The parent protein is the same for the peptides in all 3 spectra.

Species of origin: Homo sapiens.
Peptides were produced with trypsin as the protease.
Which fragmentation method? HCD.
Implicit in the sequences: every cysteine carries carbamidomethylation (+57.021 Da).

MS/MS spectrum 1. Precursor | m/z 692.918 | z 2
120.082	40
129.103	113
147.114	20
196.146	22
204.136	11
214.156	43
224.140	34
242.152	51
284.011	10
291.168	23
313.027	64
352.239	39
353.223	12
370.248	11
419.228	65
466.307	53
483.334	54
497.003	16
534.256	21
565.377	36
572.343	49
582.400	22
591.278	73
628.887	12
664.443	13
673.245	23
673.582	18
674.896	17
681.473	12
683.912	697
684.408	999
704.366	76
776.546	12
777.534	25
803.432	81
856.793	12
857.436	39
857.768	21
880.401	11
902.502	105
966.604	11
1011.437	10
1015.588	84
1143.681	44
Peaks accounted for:
147.114	y1 +K
204.136	y2 +G
291.168	y3 +S
419.228	y5 +GA
534.256	y6 +D
591.278	y7 +G
704.366	y8 +L
803.432	y9 +V
902.502	y10 +V
1015.588	y11 +I
1143.681	y12 +K
572.343	y12++
628.887	y13++ +L
242.152	b2 +QL
370.248	b3 +K
483.334	b4 +I
582.400	b5 +V
681.473	b6 +V
966.604	b9 +LGD
129.103	y1-H2O
224.140	b2-H2O
352.239	b3-H2O
353.223	b3-NH3
466.307	b4-NH3
565.377	b5-NH3
664.443	b6-NH3
776.546	b7-H2O
777.534	b7-NH3
214.156	a2
683.912	parent-H2O++
684.408	parent-NH3++
Peptide: QLKIVVLGDGASGK
How sure: 99%

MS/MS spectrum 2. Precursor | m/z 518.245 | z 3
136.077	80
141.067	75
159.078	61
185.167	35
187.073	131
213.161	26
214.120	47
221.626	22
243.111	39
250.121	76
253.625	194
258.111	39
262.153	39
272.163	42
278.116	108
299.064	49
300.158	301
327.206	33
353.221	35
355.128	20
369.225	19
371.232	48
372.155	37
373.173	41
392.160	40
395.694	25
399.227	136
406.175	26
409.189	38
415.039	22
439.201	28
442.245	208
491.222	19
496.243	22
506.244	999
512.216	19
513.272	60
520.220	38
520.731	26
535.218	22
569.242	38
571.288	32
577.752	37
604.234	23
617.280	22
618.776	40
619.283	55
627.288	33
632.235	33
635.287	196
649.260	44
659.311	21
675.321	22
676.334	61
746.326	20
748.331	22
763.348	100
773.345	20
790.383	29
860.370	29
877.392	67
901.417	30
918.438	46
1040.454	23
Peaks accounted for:
262.153	y2 +SR
409.189	y3 +M[+15.9949]
506.244	y4 +P
253.625	y4++
635.287	y5 +E
763.348	y6 +Q
877.392	y7 +N
439.201	y7++
1040.454	y8 +Y
520.731	y8++
577.752	y9++ +N
627.288	y10++ +V
187.073	b2 +AD
300.158	b3 +I
399.227	b4 +V
513.272	b5 +N
676.334	b6 +Y
790.383	b7 +N
918.438	b8 +Q
392.160	y3-NH3
442.245	y4-CH4SO
221.626	y4-CH4SO++
571.288	y5-CH4SO
617.280	y5-H2O
746.326	y6-NH3
373.173	y6-H2O++
860.370	y7-NH3
512.216	y8-NH3++
569.242	y9-NH3++
618.776	y10-NH3++
675.321	y11-NH3++
496.243	b5-NH3
659.311	b6-NH3
901.417	b8-NH3
159.078	a2
272.163	a3
371.232	a4
185.167	int IV-CO
213.161	int IV
214.120	int VN
243.111	int NQ
250.121	int NY-CO
258.111	int QE
278.116	int NY
327.206	int IVN
372.155	int NQE
406.175	int YNQ
520.220	int NYNQ
535.218	int YNQE
136.077	imm(Y)
619.283	y10-NH3++ isotope
Peptide: ADIVNYNQEPM[+15.9949]SR
How sure: 99%

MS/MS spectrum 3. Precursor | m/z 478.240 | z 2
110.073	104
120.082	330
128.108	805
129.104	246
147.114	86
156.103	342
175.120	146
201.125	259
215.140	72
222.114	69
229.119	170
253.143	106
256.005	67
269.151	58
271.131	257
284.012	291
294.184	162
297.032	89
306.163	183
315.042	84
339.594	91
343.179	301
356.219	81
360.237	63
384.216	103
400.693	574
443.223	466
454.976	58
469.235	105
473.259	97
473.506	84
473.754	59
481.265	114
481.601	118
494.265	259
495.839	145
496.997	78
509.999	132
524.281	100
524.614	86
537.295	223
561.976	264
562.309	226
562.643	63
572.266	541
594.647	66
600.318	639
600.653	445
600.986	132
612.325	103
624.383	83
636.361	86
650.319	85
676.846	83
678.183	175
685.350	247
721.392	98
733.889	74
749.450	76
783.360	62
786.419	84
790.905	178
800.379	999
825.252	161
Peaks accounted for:
175.120	y1 +R
306.163	y2 +M
443.223	y3 +H
572.266	y4 +E
685.350	y5 +L
343.179	y5++
800.379	y6 +D
400.693	y6++
156.103	b1 +[+42.0106]-I
271.131	b2 +D
384.216	b3 +L
650.319	b5 +EH
128.108	a1
356.219	a3
469.235	parent-H2O++
201.125	int DL-CO
229.119	int DL
110.073	imm(H)
Peptide: [+42.0106]-IDLEHMR
How sure: 99%

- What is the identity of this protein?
  Ras-related protein Rab-28 (RAB28, P51157).

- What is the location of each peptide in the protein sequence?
  QLKIVVLGDGASGK (12-25), IDLEHMR (131-137), ADIVNYNQEPMSR (196-208).

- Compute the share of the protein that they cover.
  Sequence coverage is 15% (34 of 221 residues).